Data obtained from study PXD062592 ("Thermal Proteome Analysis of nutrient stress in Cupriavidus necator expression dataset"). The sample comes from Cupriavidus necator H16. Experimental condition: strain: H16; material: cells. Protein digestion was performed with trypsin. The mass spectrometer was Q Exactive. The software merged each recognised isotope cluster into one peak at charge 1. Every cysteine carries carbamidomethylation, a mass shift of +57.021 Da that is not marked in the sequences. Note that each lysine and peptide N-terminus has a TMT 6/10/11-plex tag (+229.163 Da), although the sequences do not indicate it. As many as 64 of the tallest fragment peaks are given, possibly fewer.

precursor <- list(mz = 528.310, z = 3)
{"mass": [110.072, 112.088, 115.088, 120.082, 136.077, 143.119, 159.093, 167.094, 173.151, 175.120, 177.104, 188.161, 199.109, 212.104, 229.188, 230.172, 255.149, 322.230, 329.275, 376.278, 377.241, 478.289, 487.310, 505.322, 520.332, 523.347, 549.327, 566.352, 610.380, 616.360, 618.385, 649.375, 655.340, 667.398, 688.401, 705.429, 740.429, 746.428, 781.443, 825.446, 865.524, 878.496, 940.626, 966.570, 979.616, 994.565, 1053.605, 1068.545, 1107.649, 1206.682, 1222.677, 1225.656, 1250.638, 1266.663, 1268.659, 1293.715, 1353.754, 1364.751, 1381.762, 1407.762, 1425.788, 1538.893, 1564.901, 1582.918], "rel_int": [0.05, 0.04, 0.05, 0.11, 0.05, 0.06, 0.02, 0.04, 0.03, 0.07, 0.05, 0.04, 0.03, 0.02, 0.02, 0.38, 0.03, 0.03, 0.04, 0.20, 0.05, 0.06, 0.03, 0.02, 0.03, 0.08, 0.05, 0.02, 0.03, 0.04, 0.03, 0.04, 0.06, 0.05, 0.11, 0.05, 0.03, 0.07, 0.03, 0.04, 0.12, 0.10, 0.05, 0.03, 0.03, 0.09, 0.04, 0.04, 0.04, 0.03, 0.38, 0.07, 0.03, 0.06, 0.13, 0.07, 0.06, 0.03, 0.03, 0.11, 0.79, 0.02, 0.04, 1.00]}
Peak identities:
precursor	1582.918
tag ion	230.172
y1	376.278
imm. F	120.082
b4-NH3	688.401
y6	878.496
y2	523.347
b2	478.289
y4	667.398
b1	377.241
b4	705.429
b3	549.327
imm. R-NH3	112.088
y5	781.443
y9	1206.682
y3	610.380
Best match: FTARPNGSFK
Certainty: almost certain, 99%
PTMs: only the fixed ones
Elemental formula: C67[13C]8H117N17[15N]2O18
Monoisotopic mass: 1581.9033 Da
Intensity explained: 42%
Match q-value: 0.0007
Protein match: Large ribosomal subunit protein bL35 (rpmI, Q0KBZ1)
Residues: 14-23
Species: Cupriavidus necator
Neutral mass: 1581.908 Da
Order taken from the database: none